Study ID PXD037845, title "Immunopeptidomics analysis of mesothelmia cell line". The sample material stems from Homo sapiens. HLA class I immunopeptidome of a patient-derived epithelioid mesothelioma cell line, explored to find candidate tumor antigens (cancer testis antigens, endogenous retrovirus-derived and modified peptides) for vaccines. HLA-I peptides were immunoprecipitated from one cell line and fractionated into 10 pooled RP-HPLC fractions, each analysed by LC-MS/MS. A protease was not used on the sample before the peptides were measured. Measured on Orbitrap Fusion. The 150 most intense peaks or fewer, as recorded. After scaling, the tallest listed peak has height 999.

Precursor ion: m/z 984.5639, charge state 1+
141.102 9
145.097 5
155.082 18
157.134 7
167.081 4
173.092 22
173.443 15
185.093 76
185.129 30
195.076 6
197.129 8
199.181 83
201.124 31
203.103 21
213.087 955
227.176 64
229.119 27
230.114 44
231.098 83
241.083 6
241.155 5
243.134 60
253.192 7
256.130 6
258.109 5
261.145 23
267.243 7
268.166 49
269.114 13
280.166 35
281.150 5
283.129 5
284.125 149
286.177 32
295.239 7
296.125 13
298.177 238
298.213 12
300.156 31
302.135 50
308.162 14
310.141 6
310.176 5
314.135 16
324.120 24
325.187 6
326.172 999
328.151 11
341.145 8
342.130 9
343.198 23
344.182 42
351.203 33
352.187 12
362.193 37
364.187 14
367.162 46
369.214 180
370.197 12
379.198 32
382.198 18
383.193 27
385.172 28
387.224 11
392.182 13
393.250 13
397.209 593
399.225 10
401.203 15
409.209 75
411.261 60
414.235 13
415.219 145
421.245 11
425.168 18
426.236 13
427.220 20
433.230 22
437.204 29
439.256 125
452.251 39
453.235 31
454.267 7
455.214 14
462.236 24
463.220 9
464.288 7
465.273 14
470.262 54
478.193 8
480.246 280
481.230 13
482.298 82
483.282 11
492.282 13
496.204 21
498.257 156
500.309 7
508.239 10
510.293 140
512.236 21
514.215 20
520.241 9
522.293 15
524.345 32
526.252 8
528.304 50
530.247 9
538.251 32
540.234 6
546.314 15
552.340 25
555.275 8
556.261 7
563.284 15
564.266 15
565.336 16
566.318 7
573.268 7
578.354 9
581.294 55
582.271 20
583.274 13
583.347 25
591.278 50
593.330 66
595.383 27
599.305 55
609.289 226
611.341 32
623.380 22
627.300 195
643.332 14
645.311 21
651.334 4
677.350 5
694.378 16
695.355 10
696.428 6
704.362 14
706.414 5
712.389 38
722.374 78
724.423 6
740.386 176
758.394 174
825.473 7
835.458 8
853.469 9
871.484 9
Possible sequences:
1. LIPDIATEL - 75%
2. ATLEILIPD - 15%
The fragments do not clearly separate these candidates.
Peaks accounted for, assuming the first:
199.181 → a2
227.176 → b2
243.134 → y2-H2O
261.145 → y2
344.182 → y3-H2O
362.193 → y3
411.261 → a4
415.219 → y4-H2O
421.245 → b4-H2O
433.230 → y4
439.256 → b4
524.345 → a5
528.304 → y5-H2O
546.314 → y5
552.340 → b5
595.383 → a6
623.380 → b6
643.332 → y6-H2O
696.428 → a7
706.414 → b7-H2O
724.423 → b7
740.386 → y7-H2O
758.394 → y7
825.473 → a8
835.458 → b8-H2O
853.469 → b8
871.484 → y8